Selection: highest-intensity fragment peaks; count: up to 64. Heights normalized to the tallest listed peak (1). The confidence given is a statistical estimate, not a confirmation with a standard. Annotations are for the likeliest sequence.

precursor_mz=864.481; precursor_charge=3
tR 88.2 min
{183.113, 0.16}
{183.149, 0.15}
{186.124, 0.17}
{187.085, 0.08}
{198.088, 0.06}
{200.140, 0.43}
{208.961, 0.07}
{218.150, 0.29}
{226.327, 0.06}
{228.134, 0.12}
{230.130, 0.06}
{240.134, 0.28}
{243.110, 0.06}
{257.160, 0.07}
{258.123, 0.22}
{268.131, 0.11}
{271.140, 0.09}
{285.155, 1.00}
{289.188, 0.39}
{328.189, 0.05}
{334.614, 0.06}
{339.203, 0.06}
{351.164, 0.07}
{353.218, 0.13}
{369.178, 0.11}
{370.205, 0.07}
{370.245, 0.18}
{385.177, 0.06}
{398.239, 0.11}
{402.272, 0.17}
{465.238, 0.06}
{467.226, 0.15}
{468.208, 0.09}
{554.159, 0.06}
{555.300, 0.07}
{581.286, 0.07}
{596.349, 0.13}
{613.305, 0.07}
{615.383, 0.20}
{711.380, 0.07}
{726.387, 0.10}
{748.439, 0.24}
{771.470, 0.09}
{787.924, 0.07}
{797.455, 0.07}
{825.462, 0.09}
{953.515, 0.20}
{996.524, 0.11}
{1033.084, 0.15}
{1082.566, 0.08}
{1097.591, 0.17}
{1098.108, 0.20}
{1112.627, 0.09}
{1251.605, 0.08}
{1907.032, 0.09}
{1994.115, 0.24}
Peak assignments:
- y2-H2O, 200.140
- y2, 218.150
- NI internal, 228.134
- QN internal, 243.110
- a3, 257.160
- b3-NH3, 268.131
- NGV internal, 271.140
- b3, 285.155
- y3, 289.188
- LVD internal, 328.189
- a4, 370.245
- b4, 398.239
- y4, 402.272
- b6-NH3, 581.286
- y6, 615.383
- y14^2+, 748.439
- y8, 771.470
- y20^2+, 1033.084
- y21^2+, 1097.591
- y11, 1112.627
- y19, 1994.115
Interpretation: LGNIEAGNLVDRVQNINGVNVLAAK, 90%
Formula: C111H191N35O36; Theoretical neutral mass: 2590.4191 Da; Intensity explained: 54%; Cleavages seen: 11 of 24; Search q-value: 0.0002; Protein: Alanine--tRNA ligase (alaS, A0A0B6ATM3); Order not fixed by the main ion series: L1-N3, G7-D11, R12-Q14, N15-N17, G18-V19, N20-V21, A24-K25

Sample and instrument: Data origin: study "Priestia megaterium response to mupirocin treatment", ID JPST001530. The sample was sourced from Priestia megaterium NBRC 15308 = ATCC 14581. Experimental condition: strain: NBRC 15308 (ATCC 14581). Digestion of the proteins employed trypsin. These spectra were measured on Q Exactive.